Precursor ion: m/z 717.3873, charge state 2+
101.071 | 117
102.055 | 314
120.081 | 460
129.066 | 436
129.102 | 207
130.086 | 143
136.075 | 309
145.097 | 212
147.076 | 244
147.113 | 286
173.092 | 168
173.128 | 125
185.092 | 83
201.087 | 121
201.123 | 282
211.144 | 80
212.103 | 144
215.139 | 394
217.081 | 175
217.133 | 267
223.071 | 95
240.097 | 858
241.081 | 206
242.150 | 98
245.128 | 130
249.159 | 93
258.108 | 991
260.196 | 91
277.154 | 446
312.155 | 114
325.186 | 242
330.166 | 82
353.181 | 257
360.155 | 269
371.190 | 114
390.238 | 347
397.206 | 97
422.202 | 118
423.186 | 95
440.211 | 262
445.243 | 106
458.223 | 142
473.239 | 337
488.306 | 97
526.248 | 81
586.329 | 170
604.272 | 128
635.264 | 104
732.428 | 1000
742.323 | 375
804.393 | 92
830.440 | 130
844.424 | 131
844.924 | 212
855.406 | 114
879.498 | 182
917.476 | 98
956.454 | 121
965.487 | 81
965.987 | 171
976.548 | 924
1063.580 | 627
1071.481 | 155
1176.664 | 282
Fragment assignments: {"immonium Q": 101.071, "a1": 102.055, "immonium F": 120.081, "y1-H2O": 129.102, "y1-NH3": 130.086, "y1": 147.113, "int. IS-CO": 173.128, "int. SP": 185.092, "int. IS": 201.123, "int. PF-CO": 217.133, "b2-H2O": 240.097, "b2-NH3": 241.081, "int. QI": 242.150, "int. PF": 245.128, "b2": 258.108, "y2": 260.196, "b3-H2O": 353.181, "int. PFD": 360.155, "b3": 371.190, "b4-H2O": 440.211, "int. ISPF": 445.243, "b4": 458.223, "int. PFDL": 473.239, "y4": 488.306, "int. PFPFD": 604.272, "y6": 732.428, "y7": 879.498, "y8": 976.548, "y9": 1063.580, "y10": 1176.664}
Possible identities:
1) EQISPFPFDLIK (confidence 0.99)
Chemical formula: C69H104N14O19; Calculated monoisotopic mass: 1432.7602 Da; Mass error: -0.1 ppm; Share of listed intensity explained: 61%; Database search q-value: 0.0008; Protein: 2-oxoglutarate dehydrogenase-like, mitochondrial (OGDHL, Q9ULD0); Location: 917-928; Neutral mass: 1432.760 Da; Order not shown by the fragments: E1-Q2, P7-F8, D9-L10

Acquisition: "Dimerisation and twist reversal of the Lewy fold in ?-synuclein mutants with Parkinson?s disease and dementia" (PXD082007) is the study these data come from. Organism of origin: Homo sapiens. Sarkosyl-insoluble pellets dissolved in hexafluoroisopropanol, dried, reduced/alkylated in urea, digested with Lys-C then trypsin, desalted on C18/Poros R3 stage tips; label-free LC-MS/MS on Q Exactive Plus Orbitrap. The sample: material: brain; extract: sarkosyl-insoluble fraction; method: label-free LC-MS/MS, Q Exactive Plus. Protein digestion was performed with trypsin. How were the ions fragmented? By HCD.